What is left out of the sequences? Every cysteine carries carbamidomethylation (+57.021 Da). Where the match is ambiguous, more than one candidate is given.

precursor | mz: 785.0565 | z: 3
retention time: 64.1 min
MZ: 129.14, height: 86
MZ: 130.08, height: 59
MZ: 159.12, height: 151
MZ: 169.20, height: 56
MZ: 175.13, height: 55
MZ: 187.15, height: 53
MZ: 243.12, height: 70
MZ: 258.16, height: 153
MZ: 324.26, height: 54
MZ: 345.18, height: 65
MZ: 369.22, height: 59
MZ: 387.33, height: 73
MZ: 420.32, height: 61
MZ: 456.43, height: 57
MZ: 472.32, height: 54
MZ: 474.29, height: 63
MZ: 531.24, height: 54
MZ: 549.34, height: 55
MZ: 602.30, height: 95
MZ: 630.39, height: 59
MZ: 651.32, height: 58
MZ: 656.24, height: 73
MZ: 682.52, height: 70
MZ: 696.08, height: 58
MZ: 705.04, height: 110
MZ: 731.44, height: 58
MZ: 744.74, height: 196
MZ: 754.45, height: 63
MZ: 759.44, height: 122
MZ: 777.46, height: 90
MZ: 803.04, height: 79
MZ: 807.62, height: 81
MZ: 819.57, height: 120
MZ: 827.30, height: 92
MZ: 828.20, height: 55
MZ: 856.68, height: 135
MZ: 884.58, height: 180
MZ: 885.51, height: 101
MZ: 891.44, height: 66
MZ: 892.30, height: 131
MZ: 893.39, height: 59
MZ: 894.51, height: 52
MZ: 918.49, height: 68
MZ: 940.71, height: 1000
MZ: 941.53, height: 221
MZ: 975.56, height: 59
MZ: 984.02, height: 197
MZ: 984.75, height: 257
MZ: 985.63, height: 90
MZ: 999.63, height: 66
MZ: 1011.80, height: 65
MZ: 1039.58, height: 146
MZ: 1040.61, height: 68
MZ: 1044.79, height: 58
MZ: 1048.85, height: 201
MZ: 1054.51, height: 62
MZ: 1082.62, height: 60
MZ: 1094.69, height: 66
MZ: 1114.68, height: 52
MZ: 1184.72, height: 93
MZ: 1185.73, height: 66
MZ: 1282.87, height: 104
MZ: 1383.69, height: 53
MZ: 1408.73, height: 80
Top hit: SGLESPAFGVSHGGADGPGAGLSGIR
Probability correct: 0.99
Other contenders: none
PTMs: none
Precursor error: +0.8 ppm
Bond coverage: 14 of 25
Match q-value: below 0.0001
Neutral mass: 2352.148 Da
Residues whose order the peaks leave open: S1-L3, F8-G9, S11-H12, G13-A15, P18-A20, G21-S23, G24-I25
What each peak is: 940.71 -> y21^2 | 1048.85 -> y23^2 | 984.02 -> y22^2 | 884.58 -> y10 | 258.16 -> b3 | 1039.58 -> y23-H2O^2 | 856.68 -> y19^2 | 892.30 -> y20^2 | 705.04 -> y16^2 | 885.51 -> y10 isotope | 602.30 -> y6 | 1184.72 -> y14 | 827.30 -> y9 | 1408.73 -> y16 | 387.33 -> b4 | 1185.73 -> y14 isotope | 999.63 -> y11 | 345.18 -> y3 | 754.45 -> y17^2 | 474.29 -> b5 | 369.22 -> b4-H2O | 175.13 -> y1 | 828.20 -> y9 isotope

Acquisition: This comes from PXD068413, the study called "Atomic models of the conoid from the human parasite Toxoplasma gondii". Sample: Toxoplasma gondii. The protein sample was treated with trypsin for digestion. Mass spectrometer: Orbitrap Eclipse. Low-resolution MS/MS; allow 0.5 m/z on fragment masses.